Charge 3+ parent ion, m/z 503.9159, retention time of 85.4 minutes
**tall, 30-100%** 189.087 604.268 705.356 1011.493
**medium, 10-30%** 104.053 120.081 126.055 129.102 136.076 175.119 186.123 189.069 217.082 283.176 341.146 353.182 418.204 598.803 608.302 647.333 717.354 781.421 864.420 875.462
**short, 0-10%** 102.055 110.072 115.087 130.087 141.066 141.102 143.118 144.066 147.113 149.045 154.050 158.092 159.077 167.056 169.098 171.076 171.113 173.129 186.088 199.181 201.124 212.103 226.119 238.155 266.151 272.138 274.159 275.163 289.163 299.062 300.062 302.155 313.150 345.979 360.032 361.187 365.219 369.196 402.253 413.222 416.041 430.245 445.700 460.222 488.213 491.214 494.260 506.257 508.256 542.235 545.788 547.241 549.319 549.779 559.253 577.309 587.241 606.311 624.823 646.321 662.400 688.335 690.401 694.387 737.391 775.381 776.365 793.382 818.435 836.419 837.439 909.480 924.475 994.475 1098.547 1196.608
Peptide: SEPK(cam)FFLGEENR (probable)
PTMs: carbamidomethylation on K4
Formula: C67H100N18O22
Theoretical neutral mass: 1508.7260 Da
Precursor mass error: -0.1 ppm
Explained intensity: 39%
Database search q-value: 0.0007
Protein: Cytochrome b-c1 complex subunit 2, mitochondrial (QCR2, P07257)
Residues: 219-230
Neutral mass: 1508.726 Da
Residues the ladder does not order: S1-E2
Annotation:
604.268,y5
1011.493,y8
189.087,a2
647.333,y10++
120.081,Imm-F
864.420,y7
217.082,b2
717.354,y6
418.204,y3
598.803,y9++
175.119,y1
289.163,y2
430.245,internal-PK(cam)F
793.382,b6
547.241,y4
102.055,Imm-E
646.321,b5
577.309,internal-PK(cam)FF
1196.608,y9
587.241,y5-NH3
158.092,y1-NH3
506.257,y8++
690.401,internal-PK(cam)FFL
272.138,y2-NH3
775.381,b6-H2O
994.475,y8-NH3
776.365,b6-NH3

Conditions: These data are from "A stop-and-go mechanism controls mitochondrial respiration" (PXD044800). Sample organism: Saccharomyces cerevisiae. Mitochondria solubilised in digitonin for blue-native PAGE slices, or in Laemmli buffer for SDS-PAGE sections; in-gel tryptic digestion; nano-LC C18 reversed phase; Orbitrap Exploris 480, positive mode, data-dependent HCD MS/MS, label-free. Conditions of this sample: material: mitochondria. The digestion used trypsin. Instrument | Orbitrap Exploris 480.